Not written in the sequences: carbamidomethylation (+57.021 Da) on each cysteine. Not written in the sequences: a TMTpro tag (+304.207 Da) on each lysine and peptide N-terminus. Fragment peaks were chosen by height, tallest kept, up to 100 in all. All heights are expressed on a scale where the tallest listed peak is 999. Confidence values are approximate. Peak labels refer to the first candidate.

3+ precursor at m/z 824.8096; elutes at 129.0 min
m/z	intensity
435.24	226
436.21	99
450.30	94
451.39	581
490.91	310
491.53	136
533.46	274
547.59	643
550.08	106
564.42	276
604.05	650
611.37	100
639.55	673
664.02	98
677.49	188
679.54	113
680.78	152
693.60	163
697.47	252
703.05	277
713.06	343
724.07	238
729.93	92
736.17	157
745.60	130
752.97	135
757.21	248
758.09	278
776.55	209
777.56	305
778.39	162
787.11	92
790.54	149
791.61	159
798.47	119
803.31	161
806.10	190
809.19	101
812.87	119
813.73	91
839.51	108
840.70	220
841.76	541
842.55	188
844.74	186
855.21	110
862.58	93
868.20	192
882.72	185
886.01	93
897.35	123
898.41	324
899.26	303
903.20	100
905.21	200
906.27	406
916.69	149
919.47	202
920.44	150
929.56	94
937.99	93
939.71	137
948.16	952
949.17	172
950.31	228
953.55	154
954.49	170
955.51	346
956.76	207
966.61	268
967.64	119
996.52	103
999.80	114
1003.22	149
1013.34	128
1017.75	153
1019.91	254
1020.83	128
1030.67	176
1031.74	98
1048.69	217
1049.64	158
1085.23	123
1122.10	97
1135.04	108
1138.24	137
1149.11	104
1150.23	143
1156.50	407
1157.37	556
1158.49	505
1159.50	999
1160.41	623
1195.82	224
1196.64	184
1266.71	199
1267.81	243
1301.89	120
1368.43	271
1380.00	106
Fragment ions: 435.24 y3 | 490.91 b3++ | 547.59 b4++ | 564.42 y4 | 604.05 b5++ | 639.55 b6++ | 677.49 y5 | 713.06 b7++ | 777.56 b8++ | 790.54 y6 | 841.76 b9++ | 898.41 b10++ | 919.47 y7 | 920.44 y7 13C | 955.51 b11++ | 1019.91 b12++ | 1266.71 y10
Best candidate: KENIIAFEEIIEPYR, confident, 99%
Molecular formula: C102[13C]14H184N22[15N]4O32 | Precursor mass error: +6.0 ppm | Bonds covered: 10 of 14 | Source protein: Solute carrier family 12 member 2 (SLC12A2, P55011) | Protein's organism: Homo sapiens | Precursor neutral mass: 2471.407 Da

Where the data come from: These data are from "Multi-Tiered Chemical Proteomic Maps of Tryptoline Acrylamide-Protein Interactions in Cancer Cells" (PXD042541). Source organism: Homo sapiens. The sample: strain: Ramos; material: cells. Proteins were digested with trypsin. Fragmentation = CID. Expect fragment mass errors of up to 0.5 m/z.